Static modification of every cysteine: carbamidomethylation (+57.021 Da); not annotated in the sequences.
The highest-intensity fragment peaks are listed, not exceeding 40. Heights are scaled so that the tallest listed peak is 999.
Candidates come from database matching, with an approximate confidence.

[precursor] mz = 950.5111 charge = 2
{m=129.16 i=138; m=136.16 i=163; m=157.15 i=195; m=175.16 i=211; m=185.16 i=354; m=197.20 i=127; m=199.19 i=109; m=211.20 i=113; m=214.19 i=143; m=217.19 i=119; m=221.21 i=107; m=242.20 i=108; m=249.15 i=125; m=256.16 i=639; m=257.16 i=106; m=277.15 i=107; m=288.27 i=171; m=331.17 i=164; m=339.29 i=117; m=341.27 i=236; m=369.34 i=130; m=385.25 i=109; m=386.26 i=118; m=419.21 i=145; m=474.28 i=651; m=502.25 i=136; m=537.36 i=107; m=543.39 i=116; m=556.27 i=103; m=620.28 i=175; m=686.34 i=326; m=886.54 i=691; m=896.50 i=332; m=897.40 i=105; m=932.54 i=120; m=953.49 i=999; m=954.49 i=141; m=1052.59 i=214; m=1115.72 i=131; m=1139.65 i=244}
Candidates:
1. IAAIYTQSVGPLPDGEIR (confidence 99%)
Modifications: none | Bonds covered: 11 of 17
Annotated peaks:
953.49	y9
474.28	y4
256.16	b3
185.16	b2
896.50	y8
686.34	y6
1139.65	y11
341.27	a4
1052.59	y10
175.16	y1
157.15	a2 or y1-H2O
288.27	y2
136.16	imm. Y
954.49	y9 isotope
369.34	b4
897.40	y8 isotope

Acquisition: Recorded for this sample: organism: Salmonella enterica serovar Typhimurium; material: cells; medium: M9CA medium with glucose. Protease for the digest: trypsin. Measurements were performed with Orbitrap Fusion Lumos as the instrument. Fragment m/z values are accurate only to about 0.5.